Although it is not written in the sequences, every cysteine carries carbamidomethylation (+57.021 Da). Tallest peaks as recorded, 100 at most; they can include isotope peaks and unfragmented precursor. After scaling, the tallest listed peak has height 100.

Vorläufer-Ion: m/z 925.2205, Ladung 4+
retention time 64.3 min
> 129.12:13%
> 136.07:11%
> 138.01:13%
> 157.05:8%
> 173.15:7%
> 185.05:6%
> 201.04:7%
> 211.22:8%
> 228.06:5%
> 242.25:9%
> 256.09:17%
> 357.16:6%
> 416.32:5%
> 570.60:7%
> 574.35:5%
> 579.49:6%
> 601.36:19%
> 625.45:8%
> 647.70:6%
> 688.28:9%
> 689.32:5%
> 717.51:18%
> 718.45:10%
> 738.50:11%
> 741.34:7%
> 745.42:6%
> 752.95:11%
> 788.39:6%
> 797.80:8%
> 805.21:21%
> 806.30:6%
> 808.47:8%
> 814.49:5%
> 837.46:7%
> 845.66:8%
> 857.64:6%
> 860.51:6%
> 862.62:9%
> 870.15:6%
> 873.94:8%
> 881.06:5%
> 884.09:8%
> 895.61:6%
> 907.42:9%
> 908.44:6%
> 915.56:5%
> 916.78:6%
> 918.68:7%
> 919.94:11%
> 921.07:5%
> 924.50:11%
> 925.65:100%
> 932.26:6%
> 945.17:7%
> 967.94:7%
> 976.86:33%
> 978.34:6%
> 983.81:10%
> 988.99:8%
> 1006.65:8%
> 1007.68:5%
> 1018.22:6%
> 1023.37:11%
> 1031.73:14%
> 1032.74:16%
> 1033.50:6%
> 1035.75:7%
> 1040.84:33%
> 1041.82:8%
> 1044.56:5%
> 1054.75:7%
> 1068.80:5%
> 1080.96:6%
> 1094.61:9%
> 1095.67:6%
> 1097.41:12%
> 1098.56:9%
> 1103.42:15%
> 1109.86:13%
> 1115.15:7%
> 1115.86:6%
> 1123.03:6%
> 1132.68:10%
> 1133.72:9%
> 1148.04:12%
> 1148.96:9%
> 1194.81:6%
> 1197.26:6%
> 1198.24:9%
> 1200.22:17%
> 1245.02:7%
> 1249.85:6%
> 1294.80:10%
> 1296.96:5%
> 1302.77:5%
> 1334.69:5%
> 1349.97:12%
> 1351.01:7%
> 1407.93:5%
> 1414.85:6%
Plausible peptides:
1. VGVVQYSHEGTFEAIQLDDERIDSLSSFKEAVK as its M+1 isotope, probability 0.90
Modified residues: none
Chemical formula: C163H254N42O56
Theoretical neutral mass: 3695.8319 Da
Cleavages seen: 18 of 32
Taxon: Homo sapiens
Residues whose order the peaks leave open: Q5-S7, H8-E9, G10-T11, R21-L25, S27-F28, K29-K33
Ions assigned: 129.12 a(2) or y(1)-18, 136.07 immonium Y, 157.05 b(2), 256.09 b(3), 574.35 y(5), 579.49 b(11)(2+), 717.51 b(13)(2+), 752.95 b(14)(2+), 805.21 y(14)(2+), 808.47 y(7), 895.61 y(8), 919.94 y(16)(2+), 976.86 y(17)(2+), 988.99 y(26)(3+), 1040.84 y(18)(2+), 1097.41 y(19)(2+), 1109.86 b(20)(2+), 1115.15 y(29)(3+), 1132.68 y(20)(2+), 1148.04 y(30)(3+), 1197.26 y(21)(2+), 1200.22 y(32)(3+), 1349.97 y(24)(2+)

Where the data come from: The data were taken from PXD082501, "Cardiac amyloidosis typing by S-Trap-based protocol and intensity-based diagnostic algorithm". The sample was obtained from Homo sapiens. Digestion was done with trypsin. Note that the data were acquired on Orbitrap Fusion with HCD fragmentation. Expect fragment mass errors of up to 0.5 m/z.